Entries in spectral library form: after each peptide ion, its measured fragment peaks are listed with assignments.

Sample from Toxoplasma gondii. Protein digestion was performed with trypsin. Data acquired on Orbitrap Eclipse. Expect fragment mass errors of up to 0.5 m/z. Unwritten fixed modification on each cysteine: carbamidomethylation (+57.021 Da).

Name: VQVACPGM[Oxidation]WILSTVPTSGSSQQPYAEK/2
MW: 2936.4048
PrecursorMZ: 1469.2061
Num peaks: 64
228.20 35 b2
302.16 18
327.26 19 b3
347.16 15 y3
398.37 12 b4
415.29 11
447.22 11
459.23 12
460.19 16
461.22 18
462.20 10
488.24 38
489.14 11
490.29 11
537.37 14
558.29 13 b5
573.40 18
601.36 30
602.30 17
607.34 80 y5
608.34 37 y5+i
645.45 9
648.21 11
650.38 10
714.43 23
715.43 17
717.41 15 y6-18
718.42 23 y6-17
719.37 18
735.43 12 y6
755.38 10
773.43 28
774.51 14
802.42 9
803.65 12
863.45 11 y7
867.55 19
884.47 9
950.57 12 y8
951.53 13
983.59 11
1002.50 10
1045.56 13 b9
1046.65 12
1094.69 20 y10
1095.63 16 y10+i
1159.72 10
1182.60 17
1362.67 14 y13-17
1363.84 13 y13-17+i
1379.86 98 y13
1380.80 100 y13+i
1381.79 46
1405.95 20
1406.88 12
1478.80 19 y14
1479.90 15 y14+i
1480.83 10
1580.03 9
1580.90 13
1667.05 11
1668.00 24
1668.89 13
1781.06 20
Est. probability: 99%

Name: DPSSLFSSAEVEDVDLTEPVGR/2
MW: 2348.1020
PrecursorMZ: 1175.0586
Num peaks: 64
175.19 14 y1
185.13 19 a2
213.10 10 b2
232.20 14 y2
254.16 16
272.17 12 a3
282.12 15 b3-18
300.21 15 b3
351.18 35
367.25 13
369.18 61 b4-18
385.26 13
387.25 21 b4
411.28 10 y4-17
428.33 100 y4
429.33 19 y4+i
454.27 17
472.29 25 a5
482.28 58 b5-18
483.28 12 b5-18+i
500.32 39 b5
532.35 14
557.35 27 y5
584.37 10
619.39 15 a6
629.36 12 b6-18
647.39 45 b6
648.34 13 b6+i
658.42 29 y6
716.45 12 b7-18
734.42 25 b7
771.56 63 y7
772.51 15 y7+i
803.45 10 b8-18
821.52 10 b8
874.47 14 b9-18
886.56 42 y8
887.63 12 y8+i
892.51 12 b9
985.68 46 y9
986.66 18 y9+i
1021.54 14 b10
1065.61 13
1100.65 39 y10
1101.70 17 y10+i
1152.71 11
1211.64 10 y11-18
1229.73 67 y11
1230.73 25 y11+i
1328.82 59 y12
1329.84 23 y12+i
1351.82 22
1352.76 11
1439.89 12 y13-18
1457.83 53 y13
1458.83 21 y13+i
1528.93 41 y14
1529.89 25 y14+i
1615.94 50 y15
1616.97 30 y15+i
1703.02 75 y16
1704.03 42 y16+i
1850.04 41 y17
1851.02 30 y17+i
Est. probability: 99%

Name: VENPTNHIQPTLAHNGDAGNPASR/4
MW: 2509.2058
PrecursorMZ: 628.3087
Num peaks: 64
110.04 19 imm. H
131.13 9
183.12 13
201.14 50 a2
229.10 33 b2
242.19 22
343.23 10 b3
430.29 16 y4
494.33 8
498.58 9
499.48 18
508.40 68
539.87 9
548.51 29 y11^2
552.85 14
562.94 16
564.16 8
567.51 9
571.31 11
579.09 10
584.04 13 y12^2
596.48 9
601.29 10 y6
610.39 10
618.63 18
619.58 41 y18^3
663.52 9
672.44 19 y7
673.40 14
685.31 12
691.32 22 y20^3 or y14^2
717.95 15
718.79 9
723.64 49 y21^3
724.37 18
734.41 13
739.58 36 y15^2
740.47 11
749.28 10
750.30 11
755.92 26
761.72 63 y22^3
762.67 10
792.83 11
794.96 28
798.76 18
803.22 8
804.38 19
805.47 35
806.47 11
808.19 8
808.89 11
844.53 24 y9
845.43 8 y9+i
860.71 13
918.46 9
928.64 10 y18^2
958.47 30 y10
959.51 18 y10+i
985.67 9 y19^2
1015.62 100 b9-18
1016.63 21 b9-18+i
1095.55 8 y11
1187.65 11
Est. probability: 99%

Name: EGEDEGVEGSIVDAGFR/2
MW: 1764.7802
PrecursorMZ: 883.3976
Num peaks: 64
120.17 24 imm. F
130.03 23
147.11 31
175.20 28 y1
268.15 30
270.67 25
298.08 30 b3-18
299.15 27
344.38 28
351.20 26
375.25 25
379.30 42 y3
440.27 27
450.36 36 y4
452.35 27 y9-18^2
456.39 30
524.18 23
532.30 24 a5
565.42 35 y5
567.08 90
594.98 26 y12-18^2
600.32 29
659.12 25
664.41 26 y6
665.09 43
688.18 25
705.51 23
710.19 41
723.47 28
764.16 31
768.47 71
769.37 36
788.29 24
822.17 43
825.64 27
828.15 47
828.98 23
842.76 36
850.59 29
872.07 28
873.19 23
874.65 70 parent-18^2
878.84 31
888.53 28
910.46 69
911.50 46
912.48 32
914.45 23
918.70 25
921.59 51 y9
922.51 31 y9+i
950.37 73
1000.65 24
1028.19 28
1032.68 28 y10-18
1034.55 35
1050.33 83
1051.64 33
1067.78 27
1128.59 27
1185.81 100
1206.63 34 y12
1207.67 31 y12+i
1371.87 57
Est. probability: 99%